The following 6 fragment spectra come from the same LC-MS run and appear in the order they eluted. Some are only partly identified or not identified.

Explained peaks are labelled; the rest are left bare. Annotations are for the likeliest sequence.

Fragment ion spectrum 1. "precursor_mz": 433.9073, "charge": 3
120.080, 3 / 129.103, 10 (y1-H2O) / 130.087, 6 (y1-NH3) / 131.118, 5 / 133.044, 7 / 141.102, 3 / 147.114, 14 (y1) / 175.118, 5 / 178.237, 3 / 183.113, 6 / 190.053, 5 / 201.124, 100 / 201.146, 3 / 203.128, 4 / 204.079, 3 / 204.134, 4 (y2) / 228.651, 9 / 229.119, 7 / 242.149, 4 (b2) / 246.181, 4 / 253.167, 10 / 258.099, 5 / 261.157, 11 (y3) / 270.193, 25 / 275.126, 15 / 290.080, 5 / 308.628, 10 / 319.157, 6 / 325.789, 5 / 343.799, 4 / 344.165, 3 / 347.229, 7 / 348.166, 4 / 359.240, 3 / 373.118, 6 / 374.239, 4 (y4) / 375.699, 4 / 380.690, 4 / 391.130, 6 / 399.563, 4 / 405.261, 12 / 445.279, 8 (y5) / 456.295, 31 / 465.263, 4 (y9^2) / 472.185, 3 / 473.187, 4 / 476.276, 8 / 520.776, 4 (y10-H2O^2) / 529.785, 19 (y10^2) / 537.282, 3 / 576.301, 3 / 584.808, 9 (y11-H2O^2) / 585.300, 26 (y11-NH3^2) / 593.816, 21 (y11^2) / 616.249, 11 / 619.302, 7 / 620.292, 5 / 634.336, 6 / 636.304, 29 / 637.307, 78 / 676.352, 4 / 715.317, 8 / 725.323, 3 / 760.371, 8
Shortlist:
- IQENVRN[Deamidated]AIGGK (80%)
- IQEN[Deamidated]VRNAIGGK (15%)
Precursor neutral mass: 1298.700 Da

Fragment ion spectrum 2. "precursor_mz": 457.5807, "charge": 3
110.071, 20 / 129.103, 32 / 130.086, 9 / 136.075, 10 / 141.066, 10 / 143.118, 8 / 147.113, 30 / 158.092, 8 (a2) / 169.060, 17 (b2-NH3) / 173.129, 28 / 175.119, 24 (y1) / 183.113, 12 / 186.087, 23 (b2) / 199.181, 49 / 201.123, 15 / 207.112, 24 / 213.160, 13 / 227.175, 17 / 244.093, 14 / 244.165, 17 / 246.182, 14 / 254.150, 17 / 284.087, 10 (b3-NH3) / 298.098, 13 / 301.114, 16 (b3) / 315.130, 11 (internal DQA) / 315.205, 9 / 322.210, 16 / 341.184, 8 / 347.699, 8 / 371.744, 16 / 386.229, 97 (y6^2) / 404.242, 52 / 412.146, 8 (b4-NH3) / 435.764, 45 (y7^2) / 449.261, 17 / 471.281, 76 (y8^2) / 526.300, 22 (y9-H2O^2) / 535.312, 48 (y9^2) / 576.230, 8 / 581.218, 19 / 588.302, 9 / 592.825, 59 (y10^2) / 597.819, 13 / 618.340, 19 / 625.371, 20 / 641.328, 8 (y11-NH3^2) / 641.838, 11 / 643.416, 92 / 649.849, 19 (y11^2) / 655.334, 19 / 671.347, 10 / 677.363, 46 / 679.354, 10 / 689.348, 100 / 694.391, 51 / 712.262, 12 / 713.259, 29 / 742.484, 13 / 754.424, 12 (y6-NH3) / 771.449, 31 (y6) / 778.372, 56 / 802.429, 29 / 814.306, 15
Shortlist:
- ANDQAVPIETRR via the M+1 peak (99%)
PTMs: none
Precursor neutral mass: 1369.720 Da (M+1 peak)
Order not fixed by the main ion series: P7-R11

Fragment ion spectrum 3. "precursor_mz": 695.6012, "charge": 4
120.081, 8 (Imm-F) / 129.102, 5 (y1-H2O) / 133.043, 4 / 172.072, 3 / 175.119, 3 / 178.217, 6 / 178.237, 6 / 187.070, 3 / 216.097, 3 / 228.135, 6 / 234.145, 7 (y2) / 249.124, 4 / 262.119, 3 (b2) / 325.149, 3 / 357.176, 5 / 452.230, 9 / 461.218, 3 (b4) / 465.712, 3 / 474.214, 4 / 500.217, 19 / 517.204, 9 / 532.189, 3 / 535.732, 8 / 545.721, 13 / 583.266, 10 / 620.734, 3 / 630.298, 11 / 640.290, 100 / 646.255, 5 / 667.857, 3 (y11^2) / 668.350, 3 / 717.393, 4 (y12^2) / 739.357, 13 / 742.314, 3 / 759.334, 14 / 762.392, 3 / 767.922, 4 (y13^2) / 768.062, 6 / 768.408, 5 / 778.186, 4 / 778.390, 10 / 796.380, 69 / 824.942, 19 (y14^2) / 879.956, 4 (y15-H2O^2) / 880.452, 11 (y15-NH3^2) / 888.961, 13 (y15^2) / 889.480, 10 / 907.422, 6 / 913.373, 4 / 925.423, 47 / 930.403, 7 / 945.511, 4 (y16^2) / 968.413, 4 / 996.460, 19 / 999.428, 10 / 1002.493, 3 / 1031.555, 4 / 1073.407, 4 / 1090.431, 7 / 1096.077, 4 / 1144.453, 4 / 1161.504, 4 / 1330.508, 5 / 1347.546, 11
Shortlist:
- FNQAQEGNIQNTVMLDKQKELDSK via the M+1 peak (90%)
PTMs: none
Precursor neutral mass: 2778.376 Da (M+1 peak)
Order not fixed by the main ion series: F1-N2, Q3-A4, Q5-N8, M14-D22, S23-K24

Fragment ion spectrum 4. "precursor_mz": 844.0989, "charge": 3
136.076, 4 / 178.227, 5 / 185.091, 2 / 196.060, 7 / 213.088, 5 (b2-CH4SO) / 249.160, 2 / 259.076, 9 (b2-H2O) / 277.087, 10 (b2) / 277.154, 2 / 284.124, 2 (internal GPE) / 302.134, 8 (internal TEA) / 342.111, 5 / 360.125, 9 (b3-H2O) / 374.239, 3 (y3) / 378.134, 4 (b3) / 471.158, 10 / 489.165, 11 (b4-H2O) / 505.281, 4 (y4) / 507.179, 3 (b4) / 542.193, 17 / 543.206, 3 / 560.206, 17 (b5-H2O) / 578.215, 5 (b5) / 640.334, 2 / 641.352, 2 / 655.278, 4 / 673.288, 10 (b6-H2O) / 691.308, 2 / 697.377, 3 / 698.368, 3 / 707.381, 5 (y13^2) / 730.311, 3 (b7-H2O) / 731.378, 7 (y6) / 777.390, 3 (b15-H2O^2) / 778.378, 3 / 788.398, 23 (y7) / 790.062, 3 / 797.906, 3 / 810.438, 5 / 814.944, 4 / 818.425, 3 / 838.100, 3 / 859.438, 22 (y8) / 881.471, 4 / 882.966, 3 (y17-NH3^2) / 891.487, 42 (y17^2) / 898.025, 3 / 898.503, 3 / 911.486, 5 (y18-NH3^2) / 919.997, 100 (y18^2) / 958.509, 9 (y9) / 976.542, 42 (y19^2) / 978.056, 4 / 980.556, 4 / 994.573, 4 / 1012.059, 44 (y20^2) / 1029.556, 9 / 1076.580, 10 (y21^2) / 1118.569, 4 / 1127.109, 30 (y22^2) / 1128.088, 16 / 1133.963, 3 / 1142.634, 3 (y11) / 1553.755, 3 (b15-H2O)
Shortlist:
- EM[Oxidation]TEALGPGTIRDLAVAGPEMQVK via the M+1 peak (99%)
PTMs: oxidation on M2
Precursor neutral mass: 2529.275 Da (M+1 peak)
Order not fixed by the main ion series: E1-M2, P8-I11, R12-D13, L14-A15, P19-E20, Q22-K24

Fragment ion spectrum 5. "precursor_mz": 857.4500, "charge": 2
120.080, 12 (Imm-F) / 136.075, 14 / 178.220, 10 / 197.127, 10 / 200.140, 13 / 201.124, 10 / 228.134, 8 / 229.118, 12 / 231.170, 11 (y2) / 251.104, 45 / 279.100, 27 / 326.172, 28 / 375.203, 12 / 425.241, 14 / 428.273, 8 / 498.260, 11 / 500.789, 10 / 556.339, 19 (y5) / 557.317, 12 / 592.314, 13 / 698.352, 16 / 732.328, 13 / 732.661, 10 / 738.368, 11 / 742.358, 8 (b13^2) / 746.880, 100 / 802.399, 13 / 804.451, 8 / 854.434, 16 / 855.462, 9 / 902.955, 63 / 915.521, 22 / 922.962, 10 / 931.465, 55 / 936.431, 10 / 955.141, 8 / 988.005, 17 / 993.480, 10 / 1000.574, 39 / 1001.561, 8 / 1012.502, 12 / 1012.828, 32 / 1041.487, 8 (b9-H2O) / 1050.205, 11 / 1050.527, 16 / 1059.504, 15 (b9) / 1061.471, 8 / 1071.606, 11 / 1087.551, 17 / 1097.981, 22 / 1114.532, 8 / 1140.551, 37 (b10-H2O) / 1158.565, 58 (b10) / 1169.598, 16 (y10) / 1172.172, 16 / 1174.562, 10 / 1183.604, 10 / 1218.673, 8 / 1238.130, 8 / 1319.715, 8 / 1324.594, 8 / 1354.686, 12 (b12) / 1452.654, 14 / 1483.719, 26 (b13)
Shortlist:
- TMQALEFHTVPVEVL (50%)
Precursor neutral mass: 1712.885 Da

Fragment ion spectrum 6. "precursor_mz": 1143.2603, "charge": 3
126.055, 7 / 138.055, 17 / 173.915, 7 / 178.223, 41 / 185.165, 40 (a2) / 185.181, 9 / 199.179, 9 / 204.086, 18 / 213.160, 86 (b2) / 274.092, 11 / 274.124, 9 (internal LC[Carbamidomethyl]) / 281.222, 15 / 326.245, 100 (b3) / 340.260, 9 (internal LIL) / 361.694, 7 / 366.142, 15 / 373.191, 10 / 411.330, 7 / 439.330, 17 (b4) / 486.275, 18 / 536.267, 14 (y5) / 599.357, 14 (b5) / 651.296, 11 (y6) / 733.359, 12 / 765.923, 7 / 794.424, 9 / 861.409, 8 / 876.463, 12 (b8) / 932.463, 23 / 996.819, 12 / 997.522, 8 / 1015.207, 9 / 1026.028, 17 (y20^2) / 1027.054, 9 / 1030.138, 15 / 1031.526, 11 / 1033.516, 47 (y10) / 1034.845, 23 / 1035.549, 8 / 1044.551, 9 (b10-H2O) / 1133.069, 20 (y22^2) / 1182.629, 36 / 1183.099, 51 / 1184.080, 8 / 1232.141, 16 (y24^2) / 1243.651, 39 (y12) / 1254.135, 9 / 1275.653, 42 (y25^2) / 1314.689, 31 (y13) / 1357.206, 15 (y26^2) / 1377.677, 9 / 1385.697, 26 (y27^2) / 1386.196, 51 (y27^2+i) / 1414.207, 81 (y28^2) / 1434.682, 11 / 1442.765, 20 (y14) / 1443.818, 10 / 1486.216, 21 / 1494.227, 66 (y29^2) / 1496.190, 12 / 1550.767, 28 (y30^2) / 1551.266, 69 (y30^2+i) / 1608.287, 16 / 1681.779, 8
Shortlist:
- VLILC[Carbamidomethyl]GGYSVVDVTSFEGSKAPIPTALDTNSSK via the M+2 peak (99%)
PTMs: carbamidomethylation on C5
Precursor neutral mass: 3426.759 Da (M+2 peak)
Order not fixed by the main ion series: V1-L2, D12-V13, T14-S19, P22-I23, P24-L27, T29-K33

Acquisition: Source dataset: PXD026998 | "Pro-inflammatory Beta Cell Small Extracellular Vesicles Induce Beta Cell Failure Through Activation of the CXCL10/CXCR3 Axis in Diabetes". The biological source of the sample is Mus musculus. Conditions of this sample: strain: MIN6; material: small extracellular vesicles from beta cells; treatment: pro-inflammatory cytokines. Proteolytic enzyme: trypsin. How were the spectra acquired? On Orbitrap Fusion Lumos, using HCD.